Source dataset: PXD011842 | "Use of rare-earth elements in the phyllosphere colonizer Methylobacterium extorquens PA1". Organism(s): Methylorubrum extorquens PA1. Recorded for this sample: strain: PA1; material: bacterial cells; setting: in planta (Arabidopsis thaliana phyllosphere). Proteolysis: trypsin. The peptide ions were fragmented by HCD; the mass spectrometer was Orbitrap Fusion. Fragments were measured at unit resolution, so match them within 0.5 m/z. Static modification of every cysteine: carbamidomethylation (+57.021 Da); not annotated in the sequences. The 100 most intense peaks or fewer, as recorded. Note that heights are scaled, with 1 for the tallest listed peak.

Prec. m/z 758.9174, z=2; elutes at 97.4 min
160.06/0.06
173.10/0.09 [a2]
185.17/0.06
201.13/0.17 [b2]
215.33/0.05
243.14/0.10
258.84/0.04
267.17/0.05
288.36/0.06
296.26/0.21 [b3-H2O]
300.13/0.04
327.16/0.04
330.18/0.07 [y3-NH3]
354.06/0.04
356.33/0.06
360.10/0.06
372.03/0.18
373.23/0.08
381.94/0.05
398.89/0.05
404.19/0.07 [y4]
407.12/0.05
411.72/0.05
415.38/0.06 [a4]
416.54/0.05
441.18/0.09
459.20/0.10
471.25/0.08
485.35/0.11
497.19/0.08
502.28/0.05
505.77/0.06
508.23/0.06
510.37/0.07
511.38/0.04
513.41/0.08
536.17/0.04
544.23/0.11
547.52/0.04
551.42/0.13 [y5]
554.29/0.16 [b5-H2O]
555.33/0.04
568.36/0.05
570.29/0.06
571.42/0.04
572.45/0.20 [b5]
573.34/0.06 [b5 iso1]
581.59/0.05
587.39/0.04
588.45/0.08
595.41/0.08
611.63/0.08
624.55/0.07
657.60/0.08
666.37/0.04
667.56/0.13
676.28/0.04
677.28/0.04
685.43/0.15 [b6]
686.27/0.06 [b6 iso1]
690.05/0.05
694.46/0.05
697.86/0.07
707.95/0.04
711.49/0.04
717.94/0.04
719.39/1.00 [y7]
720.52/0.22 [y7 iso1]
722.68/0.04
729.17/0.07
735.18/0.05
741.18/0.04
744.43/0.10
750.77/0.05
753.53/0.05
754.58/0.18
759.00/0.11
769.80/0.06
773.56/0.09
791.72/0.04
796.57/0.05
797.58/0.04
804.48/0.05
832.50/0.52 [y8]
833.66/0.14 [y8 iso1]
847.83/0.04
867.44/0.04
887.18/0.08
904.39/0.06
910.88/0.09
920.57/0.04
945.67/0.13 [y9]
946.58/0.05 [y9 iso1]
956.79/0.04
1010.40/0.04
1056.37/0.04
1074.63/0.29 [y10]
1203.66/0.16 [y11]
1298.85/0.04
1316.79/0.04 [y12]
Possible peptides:
- LSLEEILPAFGEAK (confidence 99%)
Modified residues: none
Monoisotopic mass: 1515.8185 Da
Precursor error: +1.2 ppm
Explained intensity: 45%
Precursor neutral mass: 1515.820 Da
Order not fixed by the main ion series: L1-S2, P8-A9, G11-K14